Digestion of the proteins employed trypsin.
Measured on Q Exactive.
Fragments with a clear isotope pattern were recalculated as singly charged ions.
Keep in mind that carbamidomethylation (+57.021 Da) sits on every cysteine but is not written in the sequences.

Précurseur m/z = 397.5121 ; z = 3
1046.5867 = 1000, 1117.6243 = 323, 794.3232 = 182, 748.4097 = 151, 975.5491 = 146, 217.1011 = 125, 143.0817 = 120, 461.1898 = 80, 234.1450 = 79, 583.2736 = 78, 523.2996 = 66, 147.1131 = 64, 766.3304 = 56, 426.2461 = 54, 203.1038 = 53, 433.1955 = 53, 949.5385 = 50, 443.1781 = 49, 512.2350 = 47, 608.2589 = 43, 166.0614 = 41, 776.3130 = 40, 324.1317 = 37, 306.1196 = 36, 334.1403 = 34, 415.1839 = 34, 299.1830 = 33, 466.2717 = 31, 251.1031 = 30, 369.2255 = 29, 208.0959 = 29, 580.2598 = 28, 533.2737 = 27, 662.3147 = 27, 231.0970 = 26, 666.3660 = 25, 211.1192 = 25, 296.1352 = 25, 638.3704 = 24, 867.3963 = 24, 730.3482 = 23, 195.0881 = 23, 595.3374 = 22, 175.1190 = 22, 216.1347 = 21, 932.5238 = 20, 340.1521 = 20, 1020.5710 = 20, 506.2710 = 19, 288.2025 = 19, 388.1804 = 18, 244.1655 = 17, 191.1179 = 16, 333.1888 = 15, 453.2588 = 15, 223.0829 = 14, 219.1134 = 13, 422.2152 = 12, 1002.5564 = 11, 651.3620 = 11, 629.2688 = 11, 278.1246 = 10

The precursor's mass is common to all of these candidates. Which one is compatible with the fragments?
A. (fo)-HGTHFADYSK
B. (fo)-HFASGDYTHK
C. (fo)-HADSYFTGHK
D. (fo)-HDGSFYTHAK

Option A.

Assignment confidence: strong
Assignments:
y1+: 147.1131
b1+: 166.0614
a2+: 195.0881
y2-H2O+: 216.1347
b2+: 223.0829
b4++: 231.0970
y2+: 234.1450
a3+: 296.1352
b3-H2O+: 306.1196
b3+: 324.1317
internal FAD: 334.1403
b6++: 340.1521
a4+: 433.1955
b4-H2O+: 443.1781
b4+: 461.1898
y4+: 512.2350
a5+: 580.2598
y5+: 583.2736
b5+: 608.2589
y6+: 730.3482
a7+: 766.3304
b7-H2O+: 776.3130
b7+: 794.3232
y7+: 867.3963